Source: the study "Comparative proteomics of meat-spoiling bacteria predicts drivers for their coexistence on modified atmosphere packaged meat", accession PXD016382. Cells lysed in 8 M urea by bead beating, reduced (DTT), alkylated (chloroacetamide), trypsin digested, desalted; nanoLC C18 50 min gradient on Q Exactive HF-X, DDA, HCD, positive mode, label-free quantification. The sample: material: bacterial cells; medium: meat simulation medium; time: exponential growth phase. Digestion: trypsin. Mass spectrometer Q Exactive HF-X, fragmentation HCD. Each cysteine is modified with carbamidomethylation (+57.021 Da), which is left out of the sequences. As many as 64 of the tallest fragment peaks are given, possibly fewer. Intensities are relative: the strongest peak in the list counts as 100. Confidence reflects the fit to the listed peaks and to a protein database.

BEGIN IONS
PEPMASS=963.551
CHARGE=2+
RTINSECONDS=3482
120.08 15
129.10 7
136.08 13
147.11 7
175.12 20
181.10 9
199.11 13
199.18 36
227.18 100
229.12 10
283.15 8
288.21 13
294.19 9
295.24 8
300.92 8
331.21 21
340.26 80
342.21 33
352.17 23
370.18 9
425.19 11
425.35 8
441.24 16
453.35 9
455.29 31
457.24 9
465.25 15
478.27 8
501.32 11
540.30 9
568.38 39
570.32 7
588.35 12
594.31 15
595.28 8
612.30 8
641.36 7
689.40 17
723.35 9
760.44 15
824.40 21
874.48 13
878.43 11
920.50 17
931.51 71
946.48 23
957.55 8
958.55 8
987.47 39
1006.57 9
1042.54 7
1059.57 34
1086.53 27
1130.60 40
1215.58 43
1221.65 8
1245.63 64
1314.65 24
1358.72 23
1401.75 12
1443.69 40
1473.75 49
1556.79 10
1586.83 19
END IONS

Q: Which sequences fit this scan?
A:
1. ILLIDIDAQGNATSGLGVR - very high

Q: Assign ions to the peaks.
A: 175.12 = y1, 331.21 = y3, 501.32 = y5, 588.35 = y6, 689.40 = y7, 760.44 = y8, 874.48 = y9, 931.51 = y10, 1059.57 = y11, 1130.60 = y12, 1245.63 = y13, 1358.72 = y14, 1473.75 = y15, 1586.83 = y16, 227.18 = b2, 340.26 = b3, 453.35 = b4, 568.38 = b5, 1042.54 = y11-NH3, 199.18 = a2, 425.35 = a4, 229.12 = internal ID, 342.21 = internal LID, 455.29 = internal LLID, 457.24 = internal IDID
Further peaks fit a co-eluting peptide: GNPTIEVEVYTESGAFGR (2+, m/z 963.48): 370.18 = b4, 594.31 = y6, 612.30 = b6, 723.35 = y7, 824.40 = y8, 987.47 = y9, 1086.53 = y10, 1215.58 = y11, 1314.65 = y12, 1443.69 = y13, 1556.79 = y14